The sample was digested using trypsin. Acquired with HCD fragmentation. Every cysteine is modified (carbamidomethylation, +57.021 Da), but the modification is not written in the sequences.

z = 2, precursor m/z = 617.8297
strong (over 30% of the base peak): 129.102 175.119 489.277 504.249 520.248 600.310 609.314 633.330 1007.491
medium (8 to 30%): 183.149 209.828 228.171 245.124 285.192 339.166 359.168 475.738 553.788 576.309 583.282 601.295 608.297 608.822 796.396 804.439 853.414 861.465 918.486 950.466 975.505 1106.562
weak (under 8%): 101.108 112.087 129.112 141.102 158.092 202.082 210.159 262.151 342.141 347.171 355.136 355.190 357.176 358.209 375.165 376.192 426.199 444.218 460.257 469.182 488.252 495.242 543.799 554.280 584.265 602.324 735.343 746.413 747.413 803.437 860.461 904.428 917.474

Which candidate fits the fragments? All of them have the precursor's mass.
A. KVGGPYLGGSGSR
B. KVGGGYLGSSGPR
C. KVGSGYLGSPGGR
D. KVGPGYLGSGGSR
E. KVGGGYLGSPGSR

It's D: KVGPGYLGSGGSR. b and y ions matched in the spectrum: 15 for A, 9 for B, 9 for C, 17 for D and 10 for E.

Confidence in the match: confident, 99%
Marked peaks: 175.12 [y(1) +R] | 262.15 [y(2) +S] | 376.19 [y(4) +GG] | 520.25 [y(6) +GS] | 633.33 [y(7) +L] | 796.40 [y(8) +Y] | 853.41 [y(9) +G] | 950.47 [y(10) +P] | 475.74 [y(10)^2] | 1007.49 [y(11) +G] | 504.25 [y(11)^2] | 1106.56 [y(12) +V] | 553.79 [y(12)^2] | 228.17 [b(2) +KV] | 285.19 [b(3) +G] | 602.32 [b(6) +PGY] | 358.21 [b(7)^2 +L] | 158.09 [y(1)-NH3] | 245.12 [y(2)-NH3] | 359.17 [y(4)-NH3] | 495.24 [y(11)-H2O^2] | 210.16 [b(2)-H2O] | 101.11 [a(1)] | 608.82 [precursor-H2O^2] | 609.31 [precursor-NH3^2] | 202.08 [int. GSG] | 375.17 [int. GPGY] | 488.25 [int. PGYLG] | 112.09 [R-NH3 immonium] | 129.11 [R immonium]